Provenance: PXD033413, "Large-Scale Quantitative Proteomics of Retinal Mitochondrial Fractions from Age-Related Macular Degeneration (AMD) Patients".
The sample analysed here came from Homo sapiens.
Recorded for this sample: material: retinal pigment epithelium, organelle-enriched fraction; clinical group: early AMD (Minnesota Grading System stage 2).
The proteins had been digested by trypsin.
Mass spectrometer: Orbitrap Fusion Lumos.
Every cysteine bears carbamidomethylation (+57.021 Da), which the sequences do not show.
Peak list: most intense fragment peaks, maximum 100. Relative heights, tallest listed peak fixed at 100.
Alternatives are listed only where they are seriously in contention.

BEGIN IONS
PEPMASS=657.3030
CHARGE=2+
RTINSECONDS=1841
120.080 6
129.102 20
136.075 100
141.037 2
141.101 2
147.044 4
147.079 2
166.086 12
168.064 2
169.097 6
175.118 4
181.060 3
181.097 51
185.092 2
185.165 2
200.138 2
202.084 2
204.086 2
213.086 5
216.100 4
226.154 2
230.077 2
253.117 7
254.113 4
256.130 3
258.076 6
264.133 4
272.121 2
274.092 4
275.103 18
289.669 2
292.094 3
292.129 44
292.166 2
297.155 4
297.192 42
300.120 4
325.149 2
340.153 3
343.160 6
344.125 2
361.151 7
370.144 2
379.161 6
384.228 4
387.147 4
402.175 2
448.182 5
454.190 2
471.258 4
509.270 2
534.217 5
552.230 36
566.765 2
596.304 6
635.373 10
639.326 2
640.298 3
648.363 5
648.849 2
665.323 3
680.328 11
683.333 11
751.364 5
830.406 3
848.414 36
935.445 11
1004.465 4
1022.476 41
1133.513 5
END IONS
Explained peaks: 166.086: y1+, 253.117: y2+, 340.153: y3+, 552.230: y5+, 680.328: y6+, 751.364: y7+, 848.414: y8+, 935.445: y9+, 1022.476: y10+, 292.129: b2+, 379.161: b3+, 534.217: y5-H2O+, 830.406: y8-H2O+, 1004.465: y10-H2O+, 1133.513: y11-NH3+, 566.765: y11-H2O++, 275.103: b2-NH3+, 361.151: b3-H2O+, 448.182: b4-H2O+, 264.133: a2+, 141.101: int. PA-CO, 169.097: int. PA, 185.092: int. SP, 200.138: int. AK, 213.086: int. PD, 226.154: int. KP, 256.130: int. SPA, 297.192: int. PAK, 300.120: int. PDS, 343.160: int. SSPA, 509.270: int. PAKPD, 596.304: int. PAKPDS, 120.080: imm(F), 136.075: imm(Y)
Possible peptides:
1. YQSSPAKPDSSF: secure
Molecular formula: C58H84N14O21
Theoretical neutral mass: 1312.5935 Da
Backbone bonds with an ion: 9 of 11
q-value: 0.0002
Species: Homo sapiens
Residues the ladder does not order: Y1-Q2, P8-D9